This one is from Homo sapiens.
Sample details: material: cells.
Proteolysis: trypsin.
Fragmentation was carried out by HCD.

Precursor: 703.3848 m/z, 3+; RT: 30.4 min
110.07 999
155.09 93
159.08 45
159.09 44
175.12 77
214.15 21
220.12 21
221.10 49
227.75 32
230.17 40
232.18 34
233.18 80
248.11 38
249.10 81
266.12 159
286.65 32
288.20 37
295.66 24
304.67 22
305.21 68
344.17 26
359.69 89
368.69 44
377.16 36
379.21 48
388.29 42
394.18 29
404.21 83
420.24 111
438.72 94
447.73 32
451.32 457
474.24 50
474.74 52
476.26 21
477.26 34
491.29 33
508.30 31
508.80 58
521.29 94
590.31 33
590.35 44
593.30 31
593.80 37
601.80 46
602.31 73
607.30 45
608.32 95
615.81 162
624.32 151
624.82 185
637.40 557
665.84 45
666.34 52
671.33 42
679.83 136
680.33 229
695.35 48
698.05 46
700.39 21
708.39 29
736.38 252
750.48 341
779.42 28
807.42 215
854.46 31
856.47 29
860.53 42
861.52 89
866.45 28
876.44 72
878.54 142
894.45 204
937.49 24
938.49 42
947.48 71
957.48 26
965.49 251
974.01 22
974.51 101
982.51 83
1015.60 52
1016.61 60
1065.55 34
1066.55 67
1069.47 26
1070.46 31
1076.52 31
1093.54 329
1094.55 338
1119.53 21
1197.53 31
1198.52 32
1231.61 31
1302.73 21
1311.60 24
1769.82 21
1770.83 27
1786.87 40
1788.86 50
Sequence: [TMTpro]-DTSQASAQHQLWK[TMTpro] - 99%
Calculated monoisotopic mass: 2107.1307 Da | Precursor mass error: +0.9 ppm | Intensity explained: 64% | Cleavages seen: 12 of 12 | Source protein: Protein FAM83G (FAM83G, A6ND36) | Residues: 451-463 | Organism: Homo sapiens | Neutral mass: 2107.133 Da
Marked peaks: 110.07 (immonium H); 637.40 (y2); 451.32 (y1); 750.48 (y3); 1094.55 (b8 isotope); 1093.54 (b8); 736.38 (b4); 965.49 (b7); 807.42 (b5); 894.45 (b6); 615.81 (b9++); 266.12 (internal QH); 878.54 (y4); 679.83 (b10++); 420.24 (b1); 608.32 (b3); 521.29 (b2); 876.44 (b6-H2O); 947.48 (b7-H2O); 305.21 (tag ion); 1016.61 (y5 isotope); 1015.60 (y5); 379.21 (internal HQL); 159.08 (internal AS); 607.30 (b9-NH3++); 159.09 (immonium W); 671.33 (b10-NH3++); 860.53 (y4-H2O); 1065.55 (a8); 590.31 (b3-H2O); 1076.52 (b8-NH3); 508.30 (y5++); 394.18 (internal QHQ); 708.39 (a4); 779.42 (a5); 866.45 (a6); 937.49 (a7)